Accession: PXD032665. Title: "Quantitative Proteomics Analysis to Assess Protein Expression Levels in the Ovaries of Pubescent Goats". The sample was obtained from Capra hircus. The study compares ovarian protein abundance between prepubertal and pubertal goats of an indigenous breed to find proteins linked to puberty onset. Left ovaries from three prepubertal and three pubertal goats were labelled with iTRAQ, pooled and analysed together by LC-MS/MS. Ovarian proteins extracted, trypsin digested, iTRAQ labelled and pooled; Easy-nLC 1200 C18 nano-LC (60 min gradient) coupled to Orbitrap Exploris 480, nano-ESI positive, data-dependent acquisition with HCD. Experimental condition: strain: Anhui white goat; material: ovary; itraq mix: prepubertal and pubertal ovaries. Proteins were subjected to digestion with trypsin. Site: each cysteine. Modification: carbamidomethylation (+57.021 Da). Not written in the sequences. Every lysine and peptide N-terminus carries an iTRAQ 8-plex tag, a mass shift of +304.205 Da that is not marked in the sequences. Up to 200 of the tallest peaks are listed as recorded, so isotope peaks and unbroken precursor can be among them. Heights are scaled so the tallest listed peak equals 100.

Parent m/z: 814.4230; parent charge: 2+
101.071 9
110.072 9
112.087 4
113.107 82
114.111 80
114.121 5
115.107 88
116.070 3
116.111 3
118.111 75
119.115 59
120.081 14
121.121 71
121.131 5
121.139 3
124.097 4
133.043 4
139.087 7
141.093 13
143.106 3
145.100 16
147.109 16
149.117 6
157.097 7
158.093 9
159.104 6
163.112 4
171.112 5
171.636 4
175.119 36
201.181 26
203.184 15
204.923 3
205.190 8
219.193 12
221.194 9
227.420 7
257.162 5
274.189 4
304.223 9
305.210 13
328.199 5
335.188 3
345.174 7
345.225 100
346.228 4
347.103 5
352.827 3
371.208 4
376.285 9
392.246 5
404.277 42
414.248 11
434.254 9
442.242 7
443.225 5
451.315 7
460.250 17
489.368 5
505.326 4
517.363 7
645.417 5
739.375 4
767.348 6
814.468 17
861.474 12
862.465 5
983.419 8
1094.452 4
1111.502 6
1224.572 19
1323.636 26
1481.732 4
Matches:
- VLQSEFCN[Deamidated]AVR | very high
Formula: C63[13C]7H114N19[15N]O22S; Theoretical neutral mass: 1626.8342 Da; Error: -1.7 ppm; Matched intensity: 71%; Bond coverage: 8 of 10; Protein match: Protein lin-7 homolog (LIN7C, A0A8C2NWL9); Position in protein: 63-73; Organism: Capra hircus; Order not shown by the fragments: S4-E5, F6-C7
Peak assignments:
m/z 101.071: Imm-Q
m/z 112.087: Imm-R-NH3
m/z 113.107: reporter
m/z 114.111: reporter
m/z 114.121: reporter
m/z 115.107: reporter
m/z 116.111: reporter
m/z 118.111: reporter
m/z 119.115: reporter
m/z 121.121: reporter
m/z 133.043: Imm-C(cam)
m/z 158.093: y1-NH3
m/z 171.112: int. AV
m/z 175.119: y1
m/z 257.162: y2-NH3
m/z 274.189: y2
m/z 305.210: cleaved tag
m/z 328.199: y3-NH3
m/z 345.225: y3
m/z 346.228: y3+i
m/z 347.103: int. CN[Deamidated]A
m/z 376.285: a1
m/z 404.277: b1
m/z 442.242: y4-H2O
m/z 443.225: y4-NH3
m/z 460.250: y4
m/z 489.368: a2
m/z 517.363: b2
m/z 645.417: b3
m/z 767.348: y6
m/z 983.419: y8
m/z 1094.452: y9-NH3
m/z 1111.502: y9
m/z 1224.572: y10